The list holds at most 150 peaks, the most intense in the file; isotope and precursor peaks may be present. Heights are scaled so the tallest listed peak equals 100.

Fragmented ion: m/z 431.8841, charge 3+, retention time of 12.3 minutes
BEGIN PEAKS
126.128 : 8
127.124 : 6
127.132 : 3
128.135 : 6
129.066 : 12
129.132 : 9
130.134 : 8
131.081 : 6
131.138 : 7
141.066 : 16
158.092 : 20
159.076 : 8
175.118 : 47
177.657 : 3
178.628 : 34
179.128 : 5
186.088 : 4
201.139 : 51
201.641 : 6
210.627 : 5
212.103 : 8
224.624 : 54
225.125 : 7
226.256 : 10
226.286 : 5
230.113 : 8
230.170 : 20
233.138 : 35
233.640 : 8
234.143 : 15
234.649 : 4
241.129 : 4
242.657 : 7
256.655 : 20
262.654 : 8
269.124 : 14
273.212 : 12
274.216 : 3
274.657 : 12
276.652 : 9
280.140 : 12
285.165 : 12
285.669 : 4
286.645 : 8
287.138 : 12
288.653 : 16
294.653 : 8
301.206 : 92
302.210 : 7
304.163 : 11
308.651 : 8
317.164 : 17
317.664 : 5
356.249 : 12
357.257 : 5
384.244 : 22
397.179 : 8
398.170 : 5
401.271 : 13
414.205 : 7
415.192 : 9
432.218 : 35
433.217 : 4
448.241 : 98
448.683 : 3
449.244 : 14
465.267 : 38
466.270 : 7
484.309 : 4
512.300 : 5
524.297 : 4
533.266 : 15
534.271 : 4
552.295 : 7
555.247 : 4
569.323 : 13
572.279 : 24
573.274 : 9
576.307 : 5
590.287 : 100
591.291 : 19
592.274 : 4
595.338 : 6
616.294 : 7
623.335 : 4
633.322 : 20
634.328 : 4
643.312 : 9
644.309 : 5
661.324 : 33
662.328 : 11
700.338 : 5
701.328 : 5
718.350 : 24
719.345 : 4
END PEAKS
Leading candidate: (tmt)-AM(ox)QGAGTQER
ID confidence: confident
Runners-up: -
Precursor error: -3.2 ppm; Explained intensity: 57%; Bonds covered: 8 of 9; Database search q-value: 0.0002; Order taken from the database: T7-Q8
Peak labels: tag reporter 126.128 | tag reporter 127.124 | tag reporter 127.132 | tag reporter 128.135 | internal GA 129.066 | tag reporter 129.132 | tag reporter 130.134 | internal GT-CO 131.081 | tag reporter 131.138 | internal GT-H2O 141.066 | y1-NH3 158.092 | internal GT 159.076 | y1 175.118 | internal QG 186.088 | internal TQ-H2O 212.103 | internal TQ 230.113 | tag ion 230.170 | a1 273.212 | a1 13C 274.216 | y5-H2O^2+ 286.645 | y2-NH3 287.138 | b1 301.206 | b1 13C 302.210 | y2 304.163 | b2-CH4SO 384.244 | y3-H2O 414.205 | y3-NH3 415.192 | b2 448.241 | b2 13C 449.244 | b3-CH4SO 512.300 | y4 533.266 | y4 13C 534.271 | b4-CH4SO 569.323 | y5-H2O 572.279 | y5 590.287 | y5 13C 591.291 | b4-NH3 616.294 | b4 633.322 | b4 13C 634.328 | y6-H2O 643.312 | y6 661.324 | y6 13C 662.328 | y7-H2O 700.338 | y7 718.350

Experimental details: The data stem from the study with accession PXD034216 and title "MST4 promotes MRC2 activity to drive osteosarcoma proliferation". Sample from Homo sapiens. Recorded for this sample: strain: SaOS-2; material: osteosarcoma cells; tmt mix: MST4 overexpression and empty vector control, three replicates each. Proteolytic enzyme: trypsin. The fragmentation method was HCD, and the measurements were made on Orbitrap Fusion.